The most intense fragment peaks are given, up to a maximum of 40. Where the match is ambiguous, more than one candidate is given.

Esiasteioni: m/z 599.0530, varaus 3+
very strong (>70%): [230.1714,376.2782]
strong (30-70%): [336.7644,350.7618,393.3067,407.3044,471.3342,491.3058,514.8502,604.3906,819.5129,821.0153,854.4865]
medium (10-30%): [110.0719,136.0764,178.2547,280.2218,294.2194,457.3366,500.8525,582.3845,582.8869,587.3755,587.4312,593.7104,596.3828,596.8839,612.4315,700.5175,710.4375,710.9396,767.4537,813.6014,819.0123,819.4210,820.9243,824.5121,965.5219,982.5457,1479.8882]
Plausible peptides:
- (tmt)-K(tmt)LIQSYIDK(tmt) 0.99
Precursor mass error: +8.2 ppm; Cleavages seen: 8 of 8; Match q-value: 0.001; Residues whose order the peaks leave open: none
Ion assignments: 136.08 Imm-Y; 230.17 cleaved tag; 294.22 b1++; 350.76 b2++; 376.28 y1; 407.30 b3++; 471.33 b4++; 491.31 y2; 514.85 b5++; 587.38 b6-H2O++; 587.43 b1; 596.38 b6++; 596.88 b6++ M+1; 604.39 y3; 700.52 b2; 710.44 b8++; 710.94 b8++ M+1; 767.45 y4; 813.60 b3; 854.49 y5; 965.52 y6-NH3; 982.55 y6

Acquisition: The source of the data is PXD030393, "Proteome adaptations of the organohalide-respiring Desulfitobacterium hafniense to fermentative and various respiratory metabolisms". organism=Desulfitobacterium hafniense DCB-2. Sample conditions: strain: DCB-2; material: cells; extract: OFF-Gel peptide fraction; fraction: 11. Digestion protease: trypsin. Instrument: Orbitrap Fusion Lumos (fragmentation by HCD).